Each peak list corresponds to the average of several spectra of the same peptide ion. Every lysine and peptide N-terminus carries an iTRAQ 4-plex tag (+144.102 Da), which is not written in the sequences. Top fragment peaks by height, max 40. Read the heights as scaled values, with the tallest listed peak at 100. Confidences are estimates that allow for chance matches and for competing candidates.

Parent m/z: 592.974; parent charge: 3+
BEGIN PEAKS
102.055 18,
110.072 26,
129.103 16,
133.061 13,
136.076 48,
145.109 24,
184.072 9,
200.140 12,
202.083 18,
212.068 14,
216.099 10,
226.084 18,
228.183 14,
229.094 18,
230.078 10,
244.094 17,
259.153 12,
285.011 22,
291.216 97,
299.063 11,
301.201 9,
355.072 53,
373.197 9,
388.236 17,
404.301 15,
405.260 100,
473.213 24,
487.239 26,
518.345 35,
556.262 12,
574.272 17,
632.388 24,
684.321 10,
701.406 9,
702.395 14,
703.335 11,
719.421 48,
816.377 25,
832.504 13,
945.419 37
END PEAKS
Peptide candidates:
#1 NNNSQNELSNINK | very strong, 99%
Mods: only the fixed ones
Monoisotopic mass: 1775.9006 Da
Intensity explained: 68%
Residues whose order the peaks leave open: Q5-N6
Peaks accounted for:
- y1, 291.216
- y2, 405.260
- y3, 518.345
- y4, 632.388
- y5, 719.421
- y6, 832.504
- b1, 259.153
- b2, 373.197
- b3, 487.239
- b4, 574.272
- b6, 816.377
- b7, 945.419
- y2-NH3, 388.236
- y5-H2O, 701.406
- y5-NH3, 702.395
- b4-H2O, 556.262
- b5-H2O, 684.321
- int(NS-H2O), 184.072
- int(NS), 202.083
- int(SQ), 216.099
- int(NE-H2O), 226.084
- int(NN), 229.094
- int(NE), 244.094
- immonium E, 102.055
- tag ion, 145.109

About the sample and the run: Species of origin: Plasmodium falciparum. Ion dissociation was performed by HCD.